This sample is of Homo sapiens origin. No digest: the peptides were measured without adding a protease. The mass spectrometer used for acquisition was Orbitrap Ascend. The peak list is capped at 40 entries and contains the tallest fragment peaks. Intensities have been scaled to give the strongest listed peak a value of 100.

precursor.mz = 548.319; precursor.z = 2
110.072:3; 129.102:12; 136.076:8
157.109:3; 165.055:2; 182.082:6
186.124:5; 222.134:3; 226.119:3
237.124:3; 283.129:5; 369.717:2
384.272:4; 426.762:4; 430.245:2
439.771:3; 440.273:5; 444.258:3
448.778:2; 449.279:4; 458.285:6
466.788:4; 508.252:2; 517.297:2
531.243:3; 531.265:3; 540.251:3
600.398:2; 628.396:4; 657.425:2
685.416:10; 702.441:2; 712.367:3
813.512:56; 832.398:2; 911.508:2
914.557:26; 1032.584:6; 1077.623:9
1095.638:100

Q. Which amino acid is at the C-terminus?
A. Y = tyrosine.

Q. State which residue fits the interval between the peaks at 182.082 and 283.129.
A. gap=101.047; residue=threonine (T); residue mass=101.048

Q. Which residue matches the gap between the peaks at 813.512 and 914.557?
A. The observed gap, 101.045, agrees with the residue mass of threonine (T), 101.048.

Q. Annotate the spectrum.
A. 136.076 immonium Y; 182.082 y(1); 283.129 y(2); 384.272 b(3); 430.245 internal-PFGK; 448.778 b(8)-H2O 2+; 600.398 a(5); 628.396 b(5); 657.425 a(6); 685.416 b(6); 712.367 y(6); 813.512 b(7); 914.557 b(8); 1095.638 parent

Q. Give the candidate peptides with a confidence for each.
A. RKVPFGKTY
Confidence: 0.99
Other contenders: -

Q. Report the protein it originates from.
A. Mitochondrial carrier homolog 2 (MTCH2, Q9Y6C9), residues 287 to 295.